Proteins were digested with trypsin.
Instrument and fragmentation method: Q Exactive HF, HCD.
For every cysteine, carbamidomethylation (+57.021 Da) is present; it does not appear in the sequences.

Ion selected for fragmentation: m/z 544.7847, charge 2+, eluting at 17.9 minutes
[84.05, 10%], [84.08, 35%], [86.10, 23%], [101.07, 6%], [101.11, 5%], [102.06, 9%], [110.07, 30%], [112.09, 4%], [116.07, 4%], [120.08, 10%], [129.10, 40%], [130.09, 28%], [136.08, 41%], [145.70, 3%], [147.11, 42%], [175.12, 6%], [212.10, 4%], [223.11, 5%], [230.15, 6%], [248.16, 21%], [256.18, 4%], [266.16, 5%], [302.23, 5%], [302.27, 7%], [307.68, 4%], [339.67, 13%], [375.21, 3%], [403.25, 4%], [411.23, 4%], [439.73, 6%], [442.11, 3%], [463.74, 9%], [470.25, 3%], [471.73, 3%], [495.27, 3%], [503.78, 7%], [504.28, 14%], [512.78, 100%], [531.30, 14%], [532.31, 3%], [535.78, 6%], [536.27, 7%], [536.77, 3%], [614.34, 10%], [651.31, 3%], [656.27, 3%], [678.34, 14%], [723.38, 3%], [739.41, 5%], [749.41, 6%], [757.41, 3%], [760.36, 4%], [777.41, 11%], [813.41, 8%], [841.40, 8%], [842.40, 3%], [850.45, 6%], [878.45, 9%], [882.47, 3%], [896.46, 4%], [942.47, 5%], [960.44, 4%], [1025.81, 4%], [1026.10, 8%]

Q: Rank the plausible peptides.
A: RVFQM[Oxidation]YTK
Match confidence: 99%

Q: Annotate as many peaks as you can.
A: 512.78: prec-CH4SO(2+), 147.11: y1, 136.08: imm Y, 129.10: y1-H2O, 84.08: imm K-NH3, 130.09: y1-NH3, 248.16: y2, 678.34: b5, 531.30: b4, 339.67: b5(2+), 777.41: b6-CH4SO, 84.05: imm Q-NH3, 614.34: b5-CH4SO, 120.08: imm F, 878.45: b7-CH4SO, 813.41: a6, 841.40: b6, 536.27: prec-NH3(2+), 535.78: prec-H2O(2+), 230.15: y2-H2O, 101.07: imm Q, 101.11: imm K, 266.16: b4(2+), 942.47: b7, 256.18: b2, 411.23: y3, 403.25: b3, 112.09: imm R-NH3, 375.21: VFQ internal, 471.73: b7(2+)

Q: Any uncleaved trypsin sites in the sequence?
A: The sequence shows 1: after R1.

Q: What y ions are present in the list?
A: y1, y2 and y3.

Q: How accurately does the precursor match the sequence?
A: The theoretical m/z is 544.7815, which gives an error of +5.9 ppm.

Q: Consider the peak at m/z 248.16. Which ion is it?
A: At m/z 248.16: y2, corresponding to the last 2 residues (TK), charge 1+.